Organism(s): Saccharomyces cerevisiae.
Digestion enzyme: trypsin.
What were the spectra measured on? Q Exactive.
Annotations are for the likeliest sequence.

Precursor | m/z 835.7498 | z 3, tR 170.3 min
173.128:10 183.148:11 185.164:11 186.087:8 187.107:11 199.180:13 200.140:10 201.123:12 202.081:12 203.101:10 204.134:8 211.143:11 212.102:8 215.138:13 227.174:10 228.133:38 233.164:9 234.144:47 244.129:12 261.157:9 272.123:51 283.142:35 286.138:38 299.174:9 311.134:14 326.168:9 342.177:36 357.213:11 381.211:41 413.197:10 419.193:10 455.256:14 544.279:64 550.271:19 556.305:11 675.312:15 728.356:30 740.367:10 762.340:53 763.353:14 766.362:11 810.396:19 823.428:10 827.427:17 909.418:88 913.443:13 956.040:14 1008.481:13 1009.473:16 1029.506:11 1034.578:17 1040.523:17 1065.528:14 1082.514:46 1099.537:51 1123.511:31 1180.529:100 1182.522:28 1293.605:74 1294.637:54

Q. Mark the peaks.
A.
internal-NA: 186.09
internal-VS: 187.11
internal-IL-CO: 199.18
a2+: 200.14
internal-SN: 202.08
internal-LT: 215.14
internal-IL: 227.17
b2+: 228.13
y2+: 234.14
internal-GDV: 272.12
internal-LGD: 286.14
b3+: 342.18
y3+: 381.21
internal-GDVF: 419.19
b4+: 455.26
y4+: 544.28
b5+: 556.31
y5+: 675.31
b7+: 728.36
y6+: 762.34
b8-NH3+: 810.40
b8+: 827.43
y7+: 909.42
y8+: 1008.48
y20++: 1082.51
b11+: 1099.54
y9+: 1123.51
y10+: 1180.53
y11+: 1293.61

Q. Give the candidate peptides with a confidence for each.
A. LNNLTGDVSNAILGDVFSMYFSK
Assignment confidence: firm

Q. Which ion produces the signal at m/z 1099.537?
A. The identity of the m/z 1099.537 peak is b11+: the first 11 residues (LNNLTGDVSNA), charge 1+.

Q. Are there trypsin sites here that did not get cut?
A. No missed sites.